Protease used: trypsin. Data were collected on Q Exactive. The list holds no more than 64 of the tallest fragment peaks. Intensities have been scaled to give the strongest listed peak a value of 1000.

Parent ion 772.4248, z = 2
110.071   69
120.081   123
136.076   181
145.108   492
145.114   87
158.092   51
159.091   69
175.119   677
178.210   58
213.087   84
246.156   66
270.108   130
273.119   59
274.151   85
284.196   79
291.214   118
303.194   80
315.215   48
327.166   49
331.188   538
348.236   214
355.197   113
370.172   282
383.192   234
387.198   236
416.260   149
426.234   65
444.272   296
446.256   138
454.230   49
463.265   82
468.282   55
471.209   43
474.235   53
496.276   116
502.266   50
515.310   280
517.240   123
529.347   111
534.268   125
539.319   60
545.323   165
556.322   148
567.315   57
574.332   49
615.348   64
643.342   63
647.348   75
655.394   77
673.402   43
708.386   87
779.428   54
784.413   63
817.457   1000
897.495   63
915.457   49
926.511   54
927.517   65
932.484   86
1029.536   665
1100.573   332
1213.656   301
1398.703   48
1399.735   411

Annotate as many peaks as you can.
- y(1)+ +R, 175.119
- y(3)+ +PD, 387.198
- y(4)+ +F, 534.268
- y(5)+ +I, 647.348
- y(7)+ +GL, 817.457
- y(8)+ +D, 932.484
- y(9)+ +P, 1029.536
- y(10)+ +A, 1100.573
- y(11)+ +L, 1213.656
- b(1)+ +[iTRAQ4plex]-W, 331.188
- b(2)+ +L, 444.272
- b(3)+ +A, 515.310
- b(6)+ +PDG, 784.413
- b(7)+ +L, 897.495
- y(1)-NH3+, 158.092
- y(2)-NH3+, 273.119
- y(3)-NH3+, 370.172
- y(4)-NH3+, 517.240
- y(8)-NH3+, 915.457
- a(1)+, 303.194
- internal PD, 213.087
- internal PDG, 270.108
- internal GLI, 284.196
- internal PDGL, 383.192
- internal PDGLI, 496.276
- internal PDGLIF, 643.342
- immonium F, 120.081
- immonium W, 159.091
- intact tag, 145.108

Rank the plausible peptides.
1. [iTRAQ4plex]-WLAPDGLIFPDR [0.99]

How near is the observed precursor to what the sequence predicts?
m/z (calc) = 772.4231; error = +2.2 ppm.

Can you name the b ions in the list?
b1, b2, b3, b6 and b7.